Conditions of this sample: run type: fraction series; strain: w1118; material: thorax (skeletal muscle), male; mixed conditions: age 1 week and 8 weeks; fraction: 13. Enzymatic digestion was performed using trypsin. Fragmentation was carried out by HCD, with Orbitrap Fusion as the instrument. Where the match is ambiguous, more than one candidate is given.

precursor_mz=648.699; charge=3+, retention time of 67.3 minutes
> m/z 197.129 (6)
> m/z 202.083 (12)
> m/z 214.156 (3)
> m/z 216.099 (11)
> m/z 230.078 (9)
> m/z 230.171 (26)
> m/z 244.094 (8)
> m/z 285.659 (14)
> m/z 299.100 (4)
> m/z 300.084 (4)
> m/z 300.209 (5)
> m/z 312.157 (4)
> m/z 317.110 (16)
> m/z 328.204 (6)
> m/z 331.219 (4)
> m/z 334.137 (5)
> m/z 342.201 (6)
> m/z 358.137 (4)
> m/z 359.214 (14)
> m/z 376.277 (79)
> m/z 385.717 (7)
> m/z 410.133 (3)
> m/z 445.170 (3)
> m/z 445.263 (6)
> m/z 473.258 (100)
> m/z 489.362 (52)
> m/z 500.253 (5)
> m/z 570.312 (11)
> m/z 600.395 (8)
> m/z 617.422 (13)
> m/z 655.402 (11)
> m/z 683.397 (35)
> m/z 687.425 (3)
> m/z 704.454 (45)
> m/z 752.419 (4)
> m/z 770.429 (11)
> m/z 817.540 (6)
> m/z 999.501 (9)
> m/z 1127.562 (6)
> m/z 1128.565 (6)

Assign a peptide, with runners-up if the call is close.
[+229.1629]-ENPLSNDQISQLK[+229.1629]
Posterior probability: 0.99

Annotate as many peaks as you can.
| m/z | ion |
|---|---|
| 376.28 | y1 |
| 489.36 | y2 |
| 617.42 | y3 |
| 704.45 | y4 |
| 817.54 | y5 |
| 359.21 | b1 |
| 473.26 | b2 |
| 570.31 | b3 |
| 683.40 | b4 |
| 770.43 | b5 |
| 999.50 | b7 |
| 1127.56 | b8 |
| 600.40 | y3-NH3 |
| 687.43 | y4-NH3 |
| 752.42 | b5-H2O |
| 331.22 | a1 |
| 445.26 | a2 |
| 655.40 | a4 |
| 202.08 | internal-SN |
| 216.10 | internal-SQ |
| 230.08 | internal-ND |
| 244.09 | internal-DQ |
| 299.10 | internal-SND-H2O |
| 317.11 | internal-SND |
| 358.14 | internal-NDQ |
| 445.17 | internal-SNDQ |
| 230.17 | cleaved tag |
| 1128.57 | b8 isotope |